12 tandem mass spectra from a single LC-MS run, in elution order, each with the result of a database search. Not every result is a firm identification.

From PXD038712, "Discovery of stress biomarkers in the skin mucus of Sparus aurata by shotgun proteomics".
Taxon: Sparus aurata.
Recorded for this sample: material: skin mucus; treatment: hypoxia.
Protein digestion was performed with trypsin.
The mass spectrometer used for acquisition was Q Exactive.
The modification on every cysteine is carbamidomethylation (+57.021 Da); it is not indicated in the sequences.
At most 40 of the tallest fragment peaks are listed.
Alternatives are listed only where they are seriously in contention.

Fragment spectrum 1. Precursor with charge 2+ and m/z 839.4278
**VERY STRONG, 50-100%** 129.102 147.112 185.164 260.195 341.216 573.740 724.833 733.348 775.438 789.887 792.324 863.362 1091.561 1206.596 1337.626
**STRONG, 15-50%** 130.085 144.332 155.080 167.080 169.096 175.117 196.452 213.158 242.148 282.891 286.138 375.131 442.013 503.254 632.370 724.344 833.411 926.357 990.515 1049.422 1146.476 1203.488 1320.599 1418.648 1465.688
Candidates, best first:
- VLQMDTTQERSEIK: near certain
Precursor error: +0.4 ppm
Cleavages seen: 9 of 13
What each peak is: 129.10: y1-H2O; 130.09: y1-NH3; 147.11: y1; 185.16: a2; 213.16: b2; 242.15: int LQ; 260.20: y2; 341.22: b3; 375.13: int QMD; 632.37: y5; 724.34: y12-H2O^2; 724.83: y12-NH3^2; 733.35: y12^2; 789.89: y13^2; 990.52: y8; 1091.56: y9; 1206.60: y10; 1320.60: y11-NH3; 1337.63: y11; 1418.65: b12; 1465.69: y12

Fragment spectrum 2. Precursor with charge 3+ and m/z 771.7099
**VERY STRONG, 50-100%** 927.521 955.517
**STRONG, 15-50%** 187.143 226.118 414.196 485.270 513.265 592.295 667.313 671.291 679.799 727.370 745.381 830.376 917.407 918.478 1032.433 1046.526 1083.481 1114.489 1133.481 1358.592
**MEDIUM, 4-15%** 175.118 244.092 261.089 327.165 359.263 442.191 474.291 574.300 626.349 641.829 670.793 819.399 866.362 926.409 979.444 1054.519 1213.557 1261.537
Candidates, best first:
- IRTEASSPLPQTDSYSYNQR: very likely
Precursor error: +2.0 ppm
Cleavages seen: 9 of 19
What each peak is: 175.12: y1; 226.12: int PQ; 327.17: int PQT; 442.19: int PQTD; 667.31: y5; 670.79: y11-H2O^2; 671.29: y11-NH3^2; 679.80: y11^2; 727.37: b7-H2O; 745.38: b7; 830.38: y6; 917.41: y7; 927.52: a9; 955.52: b9; 1032.43: y8; 1133.48: y9; 1261.54: y10; 1358.59: y11

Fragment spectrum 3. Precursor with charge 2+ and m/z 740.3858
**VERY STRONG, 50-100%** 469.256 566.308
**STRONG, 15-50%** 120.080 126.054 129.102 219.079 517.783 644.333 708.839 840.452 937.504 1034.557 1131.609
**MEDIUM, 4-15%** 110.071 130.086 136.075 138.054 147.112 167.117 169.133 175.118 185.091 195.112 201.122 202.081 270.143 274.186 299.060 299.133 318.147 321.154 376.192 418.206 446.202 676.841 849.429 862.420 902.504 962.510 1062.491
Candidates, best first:
- SGGFPPPPVPSTPSR: near certain
Precursor error: +3.6 ppm
Cleavages seen: 7 of 14
What each peak is: 120.08: Imm-F; 167.12: int PP-CO; 175.12: y1; 185.09: int PS; 195.11: int PP; 202.08: b3; 418.21: a5; 446.20: b5; 469.26: y9^2; 517.78: y10^2; 566.31: y11^2; 644.33: y6; 840.45: y8; 937.50: y9; 1034.56: y10; 1131.61: y11

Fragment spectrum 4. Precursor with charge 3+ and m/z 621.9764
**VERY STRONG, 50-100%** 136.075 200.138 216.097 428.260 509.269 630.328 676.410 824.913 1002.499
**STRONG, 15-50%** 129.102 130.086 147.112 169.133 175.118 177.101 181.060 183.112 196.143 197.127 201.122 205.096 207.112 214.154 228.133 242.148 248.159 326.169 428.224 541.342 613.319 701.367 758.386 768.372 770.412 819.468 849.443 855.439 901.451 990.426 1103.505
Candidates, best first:
- SQINFDRLDNDINATK: very likely
Precursor error: -2.6 ppm
Cleavages seen: 4 of 15
What each peak is: 129.10: y1-H2O; 130.09: y1-NH3; 147.11: y1; 216.10: b2; 248.16: y2; 768.37: y13^2; 824.91: y14^2

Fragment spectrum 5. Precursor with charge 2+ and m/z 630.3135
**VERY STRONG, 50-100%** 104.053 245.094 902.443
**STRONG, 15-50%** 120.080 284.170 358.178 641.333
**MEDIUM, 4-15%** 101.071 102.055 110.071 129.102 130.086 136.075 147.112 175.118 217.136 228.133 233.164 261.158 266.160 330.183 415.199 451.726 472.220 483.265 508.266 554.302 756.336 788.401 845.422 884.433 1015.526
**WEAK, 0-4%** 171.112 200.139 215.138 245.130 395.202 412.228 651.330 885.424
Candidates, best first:
- [Acetyl]-AMLGGFSAAQHK: near certain
Precursor error: -0.3 ppm
Cleavages seen: 10 of 11
What each peak is: 101.07: Imm-Q; 104.05: Imm-M; 110.07: Imm-H; 120.08: Imm-F; 129.10: y1-H2O; 130.09: y1-NH3; 147.11: y1; 171.11: int LG; 217.14: int ML-CO; 228.13: int LGG; 245.09: b2; 245.13: int ML; 266.16: y2-H2O; 284.17: y2; 330.18: a3; 358.18: b3; 395.20: y3-NH3; 412.23: y3; 415.20: b4; 451.73: y9^2; 472.22: b5; 483.27: y4; 508.27: y10^2; 554.30: y5; 641.33: y6; 788.40: y7; 845.42: y8; 884.43: y9-H2O; 885.42: y9-NH3; 902.44: y9; 1015.53: y10

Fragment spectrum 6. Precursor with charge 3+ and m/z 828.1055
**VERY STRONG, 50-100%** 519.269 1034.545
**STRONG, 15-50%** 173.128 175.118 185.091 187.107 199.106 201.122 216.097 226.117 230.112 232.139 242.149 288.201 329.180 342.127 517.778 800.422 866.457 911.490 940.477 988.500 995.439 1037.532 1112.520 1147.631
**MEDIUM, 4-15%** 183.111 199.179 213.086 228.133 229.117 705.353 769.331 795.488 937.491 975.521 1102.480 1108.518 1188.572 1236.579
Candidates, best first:
- DKGYSNTTQIQVLPAGAETTLFK: very likely
Precursor error: +7.9 ppm
Cleavages seen: 7 of 22
What each peak is: 226.12: b2-H2O; 517.78: y10^2; 866.46: y8; 937.49: y9; 995.44: b9; 1034.55: y10; 1108.52: b10; 1147.63: y11; 1236.58: b11

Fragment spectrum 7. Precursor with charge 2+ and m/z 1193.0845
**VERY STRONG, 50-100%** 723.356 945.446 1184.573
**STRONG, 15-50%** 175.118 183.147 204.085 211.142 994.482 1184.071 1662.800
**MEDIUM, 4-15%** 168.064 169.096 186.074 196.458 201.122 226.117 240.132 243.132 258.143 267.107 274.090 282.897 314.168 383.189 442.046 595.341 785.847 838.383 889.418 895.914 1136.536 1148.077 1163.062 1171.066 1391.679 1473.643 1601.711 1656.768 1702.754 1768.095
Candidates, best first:
- LPIGDVATQYFADRDLFCAGR: very likely
Precursor error: -1.6 ppm
Cleavages seen: 8 of 20
What each peak is: 175.12: y1; 183.15: a2; 211.14: b2; 383.19: int PIGD; 595.34: b6; 723.36: y6; 838.38: y7; 895.91: y15^2; 945.45: y16^2; 994.48: y8; 1136.54: y20^2; 1184.07: precursor-H2O^2; 1184.57: precursor-NH3^2; 1391.68: b13; 1473.64: y12-NH3; 1601.71: y13-NH3; 1662.80: b15; 1702.75: y14-NH3

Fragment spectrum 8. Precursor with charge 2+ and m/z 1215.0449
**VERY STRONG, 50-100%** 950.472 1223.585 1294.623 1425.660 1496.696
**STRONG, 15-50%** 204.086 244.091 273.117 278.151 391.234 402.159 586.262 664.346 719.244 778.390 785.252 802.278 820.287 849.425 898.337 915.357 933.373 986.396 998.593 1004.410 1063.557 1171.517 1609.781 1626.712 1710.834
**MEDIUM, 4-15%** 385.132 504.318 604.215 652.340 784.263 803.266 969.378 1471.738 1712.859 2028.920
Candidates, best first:
- TGNESDDTLAMACLTANCLLMK: near certain
Precursor error: +0.4 ppm
Cleavages seen: 17 of 21
What each peak is: 244.09: int NE; 273.12: b3; 278.15: y2; 385.13: b4-NH3; 391.23: y3; 402.16: b4; 504.32: y4; 604.22: b6; 664.35: y5; 719.24: b7; 778.39: y6; 802.28: b8-H2O; 803.27: b8-NH3; 820.29: b8; 849.43: y7; 915.36: b9-H2O; 933.37: b9; 950.47: y8; 986.40: b10-H2O; 1004.41: b10; 1063.56: y9; 1223.59: y10; 1294.62: y11; 1425.66: y12; 1496.70: y13; 1609.78: y14; 1710.83: y15

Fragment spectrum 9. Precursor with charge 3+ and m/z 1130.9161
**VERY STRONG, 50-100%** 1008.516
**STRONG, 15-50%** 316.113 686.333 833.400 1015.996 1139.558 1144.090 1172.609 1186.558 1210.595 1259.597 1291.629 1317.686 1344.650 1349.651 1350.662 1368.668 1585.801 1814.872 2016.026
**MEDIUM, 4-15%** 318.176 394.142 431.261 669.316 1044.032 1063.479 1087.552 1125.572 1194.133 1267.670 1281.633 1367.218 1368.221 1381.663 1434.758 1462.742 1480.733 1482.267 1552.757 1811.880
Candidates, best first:
- AEDIASAVTFVLSAPPHVQIGDVQMRPVEQVS: very likely
Precursor error: -0.7 ppm
Cleavages seen: 9 of 31
What each peak is: 316.11: b3; 1008.52: y18^2; 1044.03: y19^2; 1087.55: y20^2; 1144.09: y21^2; 1172.61: y10; 1317.69: y24^2; 1344.65: y12; 1585.80: y14; 2016.03: y18

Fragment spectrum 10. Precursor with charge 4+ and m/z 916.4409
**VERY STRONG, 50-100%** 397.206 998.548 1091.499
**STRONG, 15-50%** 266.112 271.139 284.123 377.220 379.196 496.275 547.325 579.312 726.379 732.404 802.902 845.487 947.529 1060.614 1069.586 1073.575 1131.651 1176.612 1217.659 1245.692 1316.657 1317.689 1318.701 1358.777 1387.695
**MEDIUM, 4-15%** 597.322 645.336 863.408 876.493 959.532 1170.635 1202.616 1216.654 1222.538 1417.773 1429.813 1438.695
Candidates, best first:
- VSHQAVLSVDETGTEAAAVTTMEIMPMSMPEIMR: toss-up
What each peak is: 645.34: y5; 863.41: y7; 1091.50: y9; 1222.54: y10
Probable second peptide in the scan: AAQIELLHALANIANENNLGQGIMVK, 3+, precursor 915.83. Ions: 271.14: b3; 377.22: y3; 547.33: y5; 732.40: y7; 845.49: y8; 876.49: b8; 947.53: b9; 959.53: y9; 1060.61: b10; 1073.58: y10; 1131.65: b11; 1202.62: y11; 1245.69: b12; 1316.66: y12; 1358.78: b13; 1387.70: y13; 1429.81: b14

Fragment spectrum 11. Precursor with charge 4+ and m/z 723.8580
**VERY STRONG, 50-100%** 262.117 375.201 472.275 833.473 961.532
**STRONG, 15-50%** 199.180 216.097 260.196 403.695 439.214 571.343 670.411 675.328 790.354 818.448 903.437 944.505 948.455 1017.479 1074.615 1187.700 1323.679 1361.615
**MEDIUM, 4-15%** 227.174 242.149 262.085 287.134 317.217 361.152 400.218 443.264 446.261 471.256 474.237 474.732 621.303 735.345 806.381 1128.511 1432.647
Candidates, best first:
- TCVLFNAAALASQIASEQNLDNDEGLK: near certain
Precursor error: +2.0 ppm
Cleavages seen: 16 of 26
What each peak is: 260.20: y2; 262.09: b2; 287.13: int ASQ; 317.22: y3; 361.15: b3; 375.20: int LFN; 400.22: int LASQ; 446.26: y4; 474.24: b4; 621.30: b5; 675.33: y6; 735.35: b6; 790.35: y7; 806.38: b7; 903.44: y8; 948.46: b9; 1017.48: y9; 1128.51: y10-NH3; 1361.62: y12; 1432.65: y13

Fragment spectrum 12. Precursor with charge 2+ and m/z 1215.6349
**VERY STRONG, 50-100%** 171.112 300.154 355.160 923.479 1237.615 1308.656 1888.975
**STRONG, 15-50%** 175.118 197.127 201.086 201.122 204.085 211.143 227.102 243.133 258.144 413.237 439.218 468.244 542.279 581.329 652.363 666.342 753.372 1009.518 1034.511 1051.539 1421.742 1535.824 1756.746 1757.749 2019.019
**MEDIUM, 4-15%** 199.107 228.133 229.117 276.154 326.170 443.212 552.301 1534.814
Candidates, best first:
- AVELEPEQLLAWQGLSNLYEK: near certain
Precursor error: +3.0 ppm
Cleavages seen: 15 of 20
What each peak is: 171.11: b2; 199.11: int EP-CO; 201.12: int LS; 227.10: int EP; 228.13: int NL; 229.12: int VE; 243.13: int EL; 258.14: y2-H2O; 276.15: y2; 300.15: b3; 355.16: int PEQ; 413.24: b4; 439.22: y3; 468.24: int PEQL; 542.28: b5; 552.30: y4; 581.33: int PEQLL; 652.36: int PEQLLA; 666.34: y5; 753.37: y6; 923.48: y8; 1009.52: b9; 1034.51: y9-NH3; 1051.54: y9; 1237.62: y10; 1308.66: y11; 1421.74: y12; 1534.81: y13; 1535.82: y13+i; 1888.98: y16